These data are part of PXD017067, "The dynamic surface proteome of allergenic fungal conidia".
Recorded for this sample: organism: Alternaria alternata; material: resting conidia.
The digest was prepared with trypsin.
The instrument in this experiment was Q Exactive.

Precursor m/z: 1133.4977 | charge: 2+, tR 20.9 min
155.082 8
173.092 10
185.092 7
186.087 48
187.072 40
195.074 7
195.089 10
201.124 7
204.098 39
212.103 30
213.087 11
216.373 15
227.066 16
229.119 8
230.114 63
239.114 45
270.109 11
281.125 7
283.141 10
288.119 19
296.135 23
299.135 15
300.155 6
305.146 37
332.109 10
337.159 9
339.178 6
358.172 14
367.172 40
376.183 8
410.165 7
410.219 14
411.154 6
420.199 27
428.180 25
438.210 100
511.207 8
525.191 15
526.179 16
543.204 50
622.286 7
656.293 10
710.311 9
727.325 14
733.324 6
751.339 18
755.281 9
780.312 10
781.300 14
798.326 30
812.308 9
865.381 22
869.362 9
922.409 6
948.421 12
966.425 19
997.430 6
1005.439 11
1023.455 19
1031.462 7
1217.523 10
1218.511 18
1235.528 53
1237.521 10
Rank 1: THGAAPSENTGPDPNSEDLATQG (0.99)
PTMs: none | Precursor error: +1.2 ppm | Share of listed intensity explained: 78% | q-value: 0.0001 | Specificity: one end was not made by the enzyme | Residues whose order the peaks leave open: T1-H2, P6-E8, P12-D13, P14-L19, Q22-G23
Fragment ions: b5 438.210, int(TQ) 230.114, b13 1235.528, int(PNSED) 543.204, y2-H2O 186.087, b2 239.114, b4 367.172, y2-NH3 187.072, y2 204.098, y3 305.146, int(PN) 212.103, b5-H2O 420.199, int(PSEN) 428.180, b3 296.135, b9 865.381, b10 966.425, b11 1023.455, y3-NH3 288.119, b8 751.339, b13-NH3 1218.511, int(PNS) 299.135, y4-H2O 358.172, b10-H2O 948.421, int(GPD) 270.109, int(PD) 213.087, b11-H2O 1005.439, int(HG) 195.089, int(SED) 332.109, int(AT) 173.092, b13-H2O 1217.523, int(HGAA) 337.159, int(GP) 155.082, int(DL) 229.119, y4 376.183, int(PNS-H2O) 281.125, int(PS) 185.092, y10 1031.462, int(DL-CO) 201.124, int(DLA) 300.155, a4 339.178